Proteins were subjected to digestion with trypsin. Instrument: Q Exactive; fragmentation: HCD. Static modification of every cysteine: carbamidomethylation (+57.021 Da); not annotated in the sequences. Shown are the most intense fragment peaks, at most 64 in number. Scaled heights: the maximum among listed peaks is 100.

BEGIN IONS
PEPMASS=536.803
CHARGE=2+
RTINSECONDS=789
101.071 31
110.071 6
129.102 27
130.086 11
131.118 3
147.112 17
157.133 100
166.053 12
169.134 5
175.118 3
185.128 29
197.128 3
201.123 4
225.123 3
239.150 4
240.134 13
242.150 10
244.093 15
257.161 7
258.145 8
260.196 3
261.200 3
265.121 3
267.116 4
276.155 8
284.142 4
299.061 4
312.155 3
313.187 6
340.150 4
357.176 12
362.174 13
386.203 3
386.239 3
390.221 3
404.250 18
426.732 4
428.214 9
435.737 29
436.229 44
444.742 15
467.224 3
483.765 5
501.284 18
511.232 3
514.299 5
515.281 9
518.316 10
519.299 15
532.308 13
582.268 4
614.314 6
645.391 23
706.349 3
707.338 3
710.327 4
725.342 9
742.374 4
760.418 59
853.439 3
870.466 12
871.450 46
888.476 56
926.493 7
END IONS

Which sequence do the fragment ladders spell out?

Taking the precursor at m/z 536.803 with its charge of 2+, we get a neutral mass of 1071.591 Da.

With water plus a proton (19.018) as the starting point, the y ladder from the C-terminus reads:
y1 147.112: +128.094 = K
y2 276.155: +129.043 = E
y3 404.250: +128.095 = K
y4 532.308: +128.058 = Q
y5 645.391: +113.083 = L/I
y6 760.418: +115.027 = D
y7 888.476: +128.058 = Q
The whole peptide (MH+) lies 184.12 above the last y ion, matching perhaps A + L/I (order unknown)

b series, reading in from the N-terminus, initial value a proton (1.007):
b2 185.128: +184.121 = perhaps A + L/I (order unknown)
b3 313.187: +128.059 = Q
b4 428.214: +115.027 = D
b(n) 926.493: +498.279 = a stretch that the mass alone does not identify
What is left from the last b ion to MH+ less water: 128.10 = K

Result: [gap 184.121]QDLQKEK, incomplete where a mass is shown. L stands for leucine or isoleucine, which have the same mass.

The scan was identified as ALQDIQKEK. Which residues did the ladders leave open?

184.121: AL, 184.121 by calculation
Whole peptide: calculated 1071.592 Da, measured 1071.591.

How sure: 99%
Peak assignments: 101.071 Q immonium | 129.102 y(1)-H2O | 130.086 y(1)-NH3 | 147.112 y(1) | 157.133 a(2) | 185.128 b(2) | 242.150 int. LQ | 244.093 int. QD | 257.161 int. QK | 258.145 y(2)-H2O | 276.155 y(2) | 313.187 b(3) | 357.176 int. LQD | 386.203 int. QKE | 386.239 y(3)-H2O | 390.221 b(7)-H2O²⁺ | 404.250 y(3) | 428.214 b(4) | 435.737 y(7)-H2O²⁺ | 436.229 y(7)-NH3²⁺ | 444.742 y(7)²⁺ | 501.284 y(8)²⁺ | 514.299 y(4)-H2O | 515.281 y(4)-NH3 | 532.308 y(4) | 645.391 y(5) | 760.418 y(6) | 870.466 y(7)-H2O | 871.450 y(7)-NH3 | 888.476 y(7) | 926.493 b(8)